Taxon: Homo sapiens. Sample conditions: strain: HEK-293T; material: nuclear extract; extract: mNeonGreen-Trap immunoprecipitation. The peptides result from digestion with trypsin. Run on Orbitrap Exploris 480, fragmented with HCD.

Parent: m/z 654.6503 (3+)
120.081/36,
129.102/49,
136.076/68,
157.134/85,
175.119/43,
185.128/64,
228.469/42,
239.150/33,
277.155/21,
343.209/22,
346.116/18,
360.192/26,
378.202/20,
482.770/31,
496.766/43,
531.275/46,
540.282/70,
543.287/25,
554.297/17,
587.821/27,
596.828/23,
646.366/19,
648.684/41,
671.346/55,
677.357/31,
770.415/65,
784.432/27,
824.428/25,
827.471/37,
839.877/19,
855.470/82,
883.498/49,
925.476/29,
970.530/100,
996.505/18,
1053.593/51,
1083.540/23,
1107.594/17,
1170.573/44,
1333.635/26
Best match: ALVNCQYSSATFSTGERK
Confidence in the match: almost certain, 99%
Alternatives: -
Mods: none; Error: -1.1 ppm; Species: Homo sapiens; Precursor neutral mass: 1960.929 Da; Order not fixed by the main ion series: A1-L2, N4-Q6, S13-K18
Peak annotations:
120.08,F immonium
129.10,y1-H2O
136.08,Y immonium
157.13,a2
185.13,b2
346.12,internal NCQ
677.36,y6
824.43,y7
839.88,y15^2
925.48,y8
996.51,y9
1083.54,y10
1170.57,y11
1333.64,y12
Further peaks fit a co-eluting peptide: DRLALSQAHSLVQAEAPR [z=3] - y1 175.12, y3 343.21, y5 543.29, y6 671.35, y7 770.42, b7 784.43, b8 855.47, y8 883.50, y9 970.53, y10 1107.59